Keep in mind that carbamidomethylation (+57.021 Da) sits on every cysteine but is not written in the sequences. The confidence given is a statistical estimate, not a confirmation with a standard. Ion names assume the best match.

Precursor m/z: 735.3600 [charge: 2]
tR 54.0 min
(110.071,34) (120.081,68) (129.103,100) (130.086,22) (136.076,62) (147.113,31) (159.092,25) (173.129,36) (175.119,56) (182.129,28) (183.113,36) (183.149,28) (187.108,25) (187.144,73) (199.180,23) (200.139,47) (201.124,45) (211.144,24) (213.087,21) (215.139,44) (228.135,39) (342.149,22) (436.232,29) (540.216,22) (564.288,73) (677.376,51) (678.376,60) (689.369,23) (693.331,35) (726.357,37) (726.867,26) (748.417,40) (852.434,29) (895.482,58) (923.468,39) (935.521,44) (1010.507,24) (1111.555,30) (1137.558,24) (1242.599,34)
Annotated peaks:
* 175.119 = y1 +R
* 436.232 = y3 +FN
* 564.288 = y4 +Q
* 677.376 = y5 +I
* 748.417 = y6 +A
* 895.482 = y7 +F
* 1010.507 = y8 +D
* 1111.555 = y9 +T
* 1242.599 = y10 +M
* 228.135 = b2 +QV
* 342.149 = b3-17
* 200.139 = a2
* 726.357 = parent-18^2+
* 120.081 = immonium F
What it could be:
1. QVMTDFAIQFNR [99%]
PTMs: none
Precursor error: -5.3 ppm
From protein: AP-1 complex subunit beta-1 (AP1B1, Q10567)
Location: 757-768
Taxon: Homo sapiens
Stretches of unproven order: Q1-V2, F10-N11

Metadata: The sample was sourced from Homo sapiens. Fragmentation | HCD.